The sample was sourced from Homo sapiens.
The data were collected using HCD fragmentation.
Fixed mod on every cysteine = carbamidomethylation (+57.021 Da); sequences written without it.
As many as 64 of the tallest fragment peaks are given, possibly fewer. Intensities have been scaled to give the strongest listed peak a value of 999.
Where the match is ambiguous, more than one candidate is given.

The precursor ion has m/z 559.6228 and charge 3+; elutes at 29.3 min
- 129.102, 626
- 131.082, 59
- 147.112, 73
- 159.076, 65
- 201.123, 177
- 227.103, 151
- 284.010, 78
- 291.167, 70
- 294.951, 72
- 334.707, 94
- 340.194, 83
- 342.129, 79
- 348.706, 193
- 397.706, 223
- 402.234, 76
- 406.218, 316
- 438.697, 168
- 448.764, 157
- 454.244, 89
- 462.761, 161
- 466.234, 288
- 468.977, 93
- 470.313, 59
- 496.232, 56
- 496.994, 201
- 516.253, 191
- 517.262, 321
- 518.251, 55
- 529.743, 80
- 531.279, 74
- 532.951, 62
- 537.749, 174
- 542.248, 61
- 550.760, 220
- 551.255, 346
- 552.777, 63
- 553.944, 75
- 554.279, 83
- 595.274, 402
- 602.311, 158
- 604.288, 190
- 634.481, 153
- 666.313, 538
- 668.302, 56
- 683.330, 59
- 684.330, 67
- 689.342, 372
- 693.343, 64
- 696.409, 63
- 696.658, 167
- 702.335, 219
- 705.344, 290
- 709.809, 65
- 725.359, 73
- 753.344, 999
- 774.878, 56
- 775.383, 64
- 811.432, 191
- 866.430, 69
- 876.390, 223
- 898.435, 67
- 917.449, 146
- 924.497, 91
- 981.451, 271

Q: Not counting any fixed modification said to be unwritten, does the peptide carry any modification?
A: The answer is yes: oxidation on M13.

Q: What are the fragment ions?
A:
* 147.11 = y(1) +K
* 466.23 = y(4) +TM(ox)A
* 595.27 = y(5) +E
* 666.31 = y(6) +A
* 753.34 = y(7) +S
* 866.43 = y(8) +L
* 981.45 = y(9) +D
* 604.29 = y(11) 2+ +PE
* 725.36 = y(13) 2+ +KN
* 774.88 = y(14) 2+ +V
* 470.31 = b(4)
* 696.41 = b(6) +PE
* 348.71 = b(6) 2+
* 811.43 = b(7) +D
* 406.22 = b(7) 2+
* 462.76 = b(8) 2+ +L
* 129.10 = y(1)-H2O
* 201.12 = y(2)-NH3
* 402.23 = y(4)-CH4SO
* 531.28 = y(5)-CH4SO
* 602.31 = y(6)-CH4SO
* 689.34 = y(7)-CH4SO
* 340.19 = b(6)-NH3 2+
* 397.71 = b(7)-NH3 2+
* 454.24 = b(8)-NH3 2+
* 553.94 = parent-NH3 3+
* 131.08 = SA-CO internal
* 159.08 = SA internal
* 227.10 = PE internal
* 342.13 = PED internal
* 542.25 = PEDLS internal
* 554.28 = parent-NH3 3+ M+1
* 775.38 = y(14) 2+ M+1

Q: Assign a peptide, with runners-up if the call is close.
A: KVKNPEDLSAETM(ox)AK (prob. 0.99)

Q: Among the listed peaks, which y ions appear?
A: y1, y4, y5, y6, y7, y8, y9, y11, y13 and y14.

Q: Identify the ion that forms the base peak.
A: m/z 753.344: y(7), the last 7 residues (SAETMAK), charge 1+.